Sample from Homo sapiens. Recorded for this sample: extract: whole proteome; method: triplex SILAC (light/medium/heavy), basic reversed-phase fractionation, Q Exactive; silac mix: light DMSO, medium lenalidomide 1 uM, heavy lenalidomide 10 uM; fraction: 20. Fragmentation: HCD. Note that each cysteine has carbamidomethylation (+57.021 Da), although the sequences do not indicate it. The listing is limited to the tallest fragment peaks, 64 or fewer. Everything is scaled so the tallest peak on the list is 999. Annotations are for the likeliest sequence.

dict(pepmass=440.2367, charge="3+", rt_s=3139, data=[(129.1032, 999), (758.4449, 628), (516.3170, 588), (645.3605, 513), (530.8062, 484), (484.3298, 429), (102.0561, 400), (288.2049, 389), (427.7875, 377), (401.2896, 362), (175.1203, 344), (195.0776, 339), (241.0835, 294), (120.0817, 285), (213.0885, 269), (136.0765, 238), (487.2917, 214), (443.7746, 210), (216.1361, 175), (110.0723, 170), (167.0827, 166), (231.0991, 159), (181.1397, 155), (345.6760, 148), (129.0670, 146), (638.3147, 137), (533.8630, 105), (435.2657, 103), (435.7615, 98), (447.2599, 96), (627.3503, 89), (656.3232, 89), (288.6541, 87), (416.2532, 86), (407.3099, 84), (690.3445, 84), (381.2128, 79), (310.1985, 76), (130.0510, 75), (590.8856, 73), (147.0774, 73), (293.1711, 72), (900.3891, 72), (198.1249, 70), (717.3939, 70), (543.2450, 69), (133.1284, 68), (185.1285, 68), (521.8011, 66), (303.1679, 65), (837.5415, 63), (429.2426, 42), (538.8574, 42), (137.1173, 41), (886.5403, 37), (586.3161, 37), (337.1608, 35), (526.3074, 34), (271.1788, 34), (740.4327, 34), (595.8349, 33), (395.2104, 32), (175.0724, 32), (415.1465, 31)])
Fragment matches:
a1: 102.0561
internal SS-28: 147.0774
internal SS: 175.0724
y1: 175.1203
internal SK-18: 198.1249
internal SK: 216.1361
a2: 231.0991
b2-18: 241.0835
y2-17: 271.1788
y2: 288.2049
internal SSK: 303.1679
y3: 401.2896
b4-18: 415.1465
internal SSKL: 416.2532
y7-17^2: 435.2657
y7^2: 443.7746
y8^2: 487.2917
y4: 516.3170
y9-18^2: 521.8011
y9^2: 530.8062
b5-18: 543.2450
y5-18: 627.3503
y5: 645.3605
b6-18: 656.3232
y6-18: 740.4327
y6: 758.4449
y7: 886.5403
Candidate sequences:
1) EESSKLEDLLR - firm
Formula: C55H95N15O22 | Precursor mass error: +8.1 ppm | Explained intensity: 51% | Cleavages seen: 9 of 10 | Taxon: Homo sapiens